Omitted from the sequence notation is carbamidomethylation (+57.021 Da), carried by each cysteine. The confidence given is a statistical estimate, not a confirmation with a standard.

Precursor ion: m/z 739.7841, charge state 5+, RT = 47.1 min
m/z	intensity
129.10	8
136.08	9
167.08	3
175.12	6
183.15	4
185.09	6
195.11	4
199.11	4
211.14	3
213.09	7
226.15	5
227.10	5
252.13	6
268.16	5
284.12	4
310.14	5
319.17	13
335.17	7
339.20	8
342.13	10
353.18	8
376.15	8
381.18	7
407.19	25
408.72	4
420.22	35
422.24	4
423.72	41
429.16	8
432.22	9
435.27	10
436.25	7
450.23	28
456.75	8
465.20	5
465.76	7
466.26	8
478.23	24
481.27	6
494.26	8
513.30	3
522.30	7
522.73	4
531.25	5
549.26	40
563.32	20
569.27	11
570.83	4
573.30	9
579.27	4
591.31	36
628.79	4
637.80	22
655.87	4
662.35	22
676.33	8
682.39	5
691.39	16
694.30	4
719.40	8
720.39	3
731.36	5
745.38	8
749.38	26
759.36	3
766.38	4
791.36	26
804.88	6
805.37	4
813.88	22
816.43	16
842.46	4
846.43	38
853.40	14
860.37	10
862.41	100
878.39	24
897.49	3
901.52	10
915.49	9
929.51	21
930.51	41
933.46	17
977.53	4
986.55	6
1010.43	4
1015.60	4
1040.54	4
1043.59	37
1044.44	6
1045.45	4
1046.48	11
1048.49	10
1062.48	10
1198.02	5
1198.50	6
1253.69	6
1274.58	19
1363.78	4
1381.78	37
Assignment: KPPGTPPPSALPLGAPPPDALPPGPTPEDSPSLETGSR (prob. 99%)
Formula: C165H260N42O54; Backbone bonds with an ion: 19 of 37; Protein: Golgi reassembly-stacking protein 1 (GORASP1, Q9BQQ3); Position in protein: 212-249; Order not shown by the fragments: K1-P2, P3-T5, P6-A10, L13-G14, P16-L21, P23-T26, P27-E28, G36-S37
Annotated peaks:
int. PS-H2O	167.08
y1	175.12
int. LP-CO	183.15
int. PS	185.09
int. PP	195.11
int. TP	199.11
int. LP	211.14
int. PD	213.09
b2	226.15
int. PE	227.10
int. PPG	252.13
int. PLG	268.16
int. PDA	284.12
int. PPD	310.14
y3	319.17
int. PLGA	339.20
int. PED	342.13
int. PPGT	353.18
int. PPDA	381.18
int. PPPD	407.19
y4	420.22
y8^2+	423.72
int. PEDS	429.16
int. PLGAP	436.25
int. PPGTP	450.23
b10-H2O^2+	456.75
b10^2+	465.76
int. PPSAL	466.26
int. PPPDA	478.23
b5	481.27
int. PPDAL	494.26
b11^2+	522.30
y5-H2O	531.25
y5	549.26
b12^2+	570.83
int. PPPDAL	591.31
y12-H2O^2+	628.79
y12^2+	637.80
b14^2+	655.87
y6	662.35
b15-H2O^2+	682.39
b15^2+	691.39
y7-H2O	731.36
y7	749.38
y16-H2O^2+	804.88
y16-NH3^2+	805.37
y16^2+	813.88
y8	846.43
y17-H2O^2+	853.40
y17^2+	862.41
b10	930.51
y9	933.46
b21-H2O^2+	977.53
b21^2+	986.55
a11	1015.60
b11	1043.59
y10	1048.49
y12	1274.58
b15-H2O	1363.78
b15	1381.78

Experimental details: This one is from Homo sapiens. Peptides were generated by digestion with trypsin. Fragmentation type: HCD.